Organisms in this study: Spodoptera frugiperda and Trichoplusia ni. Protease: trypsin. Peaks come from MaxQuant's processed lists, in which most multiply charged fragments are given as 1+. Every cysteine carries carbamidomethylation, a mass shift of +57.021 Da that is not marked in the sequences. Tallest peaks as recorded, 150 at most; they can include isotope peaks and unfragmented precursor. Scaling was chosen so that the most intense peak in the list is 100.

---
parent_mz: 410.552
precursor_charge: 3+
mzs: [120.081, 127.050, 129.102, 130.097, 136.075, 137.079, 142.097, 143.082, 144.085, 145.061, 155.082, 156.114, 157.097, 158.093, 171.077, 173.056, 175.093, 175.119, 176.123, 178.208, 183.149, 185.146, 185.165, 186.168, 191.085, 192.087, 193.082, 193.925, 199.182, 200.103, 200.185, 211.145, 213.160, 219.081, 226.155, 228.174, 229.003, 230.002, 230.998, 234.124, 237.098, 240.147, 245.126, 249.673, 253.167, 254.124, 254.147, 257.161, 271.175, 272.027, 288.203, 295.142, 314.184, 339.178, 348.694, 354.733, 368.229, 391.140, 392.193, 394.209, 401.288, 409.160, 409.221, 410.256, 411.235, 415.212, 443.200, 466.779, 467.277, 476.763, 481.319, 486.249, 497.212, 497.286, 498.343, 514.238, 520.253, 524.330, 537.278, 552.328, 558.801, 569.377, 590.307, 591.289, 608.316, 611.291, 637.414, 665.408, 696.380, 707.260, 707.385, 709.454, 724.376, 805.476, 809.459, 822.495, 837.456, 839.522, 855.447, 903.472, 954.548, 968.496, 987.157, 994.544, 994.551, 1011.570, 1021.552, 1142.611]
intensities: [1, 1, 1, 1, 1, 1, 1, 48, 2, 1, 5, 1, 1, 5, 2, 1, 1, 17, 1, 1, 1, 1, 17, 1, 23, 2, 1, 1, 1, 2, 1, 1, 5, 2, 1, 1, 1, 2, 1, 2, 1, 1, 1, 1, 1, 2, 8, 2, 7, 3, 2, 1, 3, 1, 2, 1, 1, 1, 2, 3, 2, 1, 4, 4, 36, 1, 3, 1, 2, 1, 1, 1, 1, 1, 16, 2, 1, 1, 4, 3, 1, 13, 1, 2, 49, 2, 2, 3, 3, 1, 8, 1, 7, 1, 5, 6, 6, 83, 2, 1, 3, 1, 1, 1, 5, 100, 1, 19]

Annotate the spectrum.
y1 = 175.119, y2 = 288.203, y3 = 401.288, y4 = 498.343, y4^2+ = 249.673, y5 = 569.377, y7 = 839.522, y8 = 954.548, y9 = 1011.570, y10 = 1142.611, b2 = 219.081, y1-NH3 = 158.093, y2-NH3 = 271.175, y6-NH3^2+ = 354.733, y7-NH3 = 822.495, y9-NH3 = 994.551, y9-H2O^2+ = 497.286, a2 = 191.085, internal GD-CO = 145.061, internal GD = 173.056, internal PI-CO = 183.149, internal PI = 211.145, internal GDNR = 443.200, y1 iso1 = 176.123, a2 iso1 = 192.087

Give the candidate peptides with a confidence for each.
SMGDNRAPILR
Confidence: 99%

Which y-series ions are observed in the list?
y1, y2, y3, y4, y5, y7, y8, y9 and y10.